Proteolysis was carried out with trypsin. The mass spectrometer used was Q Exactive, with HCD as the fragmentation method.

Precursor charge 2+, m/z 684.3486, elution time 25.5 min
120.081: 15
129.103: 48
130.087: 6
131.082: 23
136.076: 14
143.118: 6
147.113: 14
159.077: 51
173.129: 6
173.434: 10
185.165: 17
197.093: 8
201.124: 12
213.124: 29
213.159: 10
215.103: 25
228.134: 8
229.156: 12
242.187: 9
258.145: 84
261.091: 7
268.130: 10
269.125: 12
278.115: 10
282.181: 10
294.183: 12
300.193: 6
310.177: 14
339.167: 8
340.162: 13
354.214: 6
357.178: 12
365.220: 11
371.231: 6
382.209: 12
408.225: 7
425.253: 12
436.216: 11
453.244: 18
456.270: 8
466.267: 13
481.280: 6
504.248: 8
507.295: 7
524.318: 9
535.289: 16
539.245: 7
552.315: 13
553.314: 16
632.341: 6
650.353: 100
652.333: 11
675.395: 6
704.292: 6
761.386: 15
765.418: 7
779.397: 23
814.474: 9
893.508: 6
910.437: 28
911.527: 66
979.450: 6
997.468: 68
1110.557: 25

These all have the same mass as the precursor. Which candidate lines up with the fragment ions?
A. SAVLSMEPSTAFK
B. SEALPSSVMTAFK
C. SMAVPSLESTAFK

SAVLSMEPSTAFK, candidate A.

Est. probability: 0.99
Ion assignments: 120.081 imm. F; 129.103 y1-H2O; 130.087 y1-NH3; 131.082 a2; 147.113 y1; 159.077 b2; 173.129 LS-CO internal; 185.165 VL-CO internal; 201.124 LS internal; 213.159 VL internal; 258.145 b3; 261.091 ME internal; 282.181 VLS-H2O internal; 294.183 y2; 300.193 VLS internal; 357.178 PSTA internal; 365.220 y3; 371.231 b4; 466.267 y4; 504.248 PSTAF internal; 535.289 y5-H2O; 632.341 y6-H2O; 650.353 y6; 761.386 y7-H2O; 779.397 y7; 910.437 y8; 979.450 y9-H2O; 997.468 y9; 1110.557 y10